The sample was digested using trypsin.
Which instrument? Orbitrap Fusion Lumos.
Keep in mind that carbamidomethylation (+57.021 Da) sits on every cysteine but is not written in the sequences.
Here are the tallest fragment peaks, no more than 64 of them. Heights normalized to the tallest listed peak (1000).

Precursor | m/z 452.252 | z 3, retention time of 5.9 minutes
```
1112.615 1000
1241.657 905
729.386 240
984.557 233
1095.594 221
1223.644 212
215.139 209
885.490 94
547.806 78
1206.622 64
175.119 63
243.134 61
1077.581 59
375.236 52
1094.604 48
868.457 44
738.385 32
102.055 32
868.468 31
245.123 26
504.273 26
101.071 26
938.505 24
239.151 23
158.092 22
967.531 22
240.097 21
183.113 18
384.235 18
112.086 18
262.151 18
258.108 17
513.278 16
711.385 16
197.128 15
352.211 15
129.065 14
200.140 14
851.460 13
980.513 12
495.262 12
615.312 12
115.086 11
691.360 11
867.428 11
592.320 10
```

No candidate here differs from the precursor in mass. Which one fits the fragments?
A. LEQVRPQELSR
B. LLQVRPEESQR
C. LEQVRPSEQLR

Answer: A
Matching the b and y ions to the spectrum gives 11 for A, 2 for B and 7 for C.

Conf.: firm, 99%
Peak assignments:
- imm Q, 101.071
- imm E, 102.055
- imm R-NH3, 112.086
- y1-NH3, 158.092
- y1, 175.119
- a2, 215.139
- internal EQ-H2O, 240.097
- b2, 243.134
- y2-NH3, 245.123
- internal EQ, 258.108
- y2, 262.151
- y3, 375.236
- internal QVR, 384.235
- y4, 504.273
- internal EQVR, 513.278
- y9-H2O++, 547.806
- y5-NH3, 615.312
- y6, 729.386
- y7-NH3, 868.468
- y7, 885.490
- y8-NH3, 967.531
- b8, 980.513
- y8, 984.557
- y9-H2O, 1094.604
- y9-NH3, 1095.594
- y9, 1112.615
- y10-H2O, 1223.644
- y10, 1241.657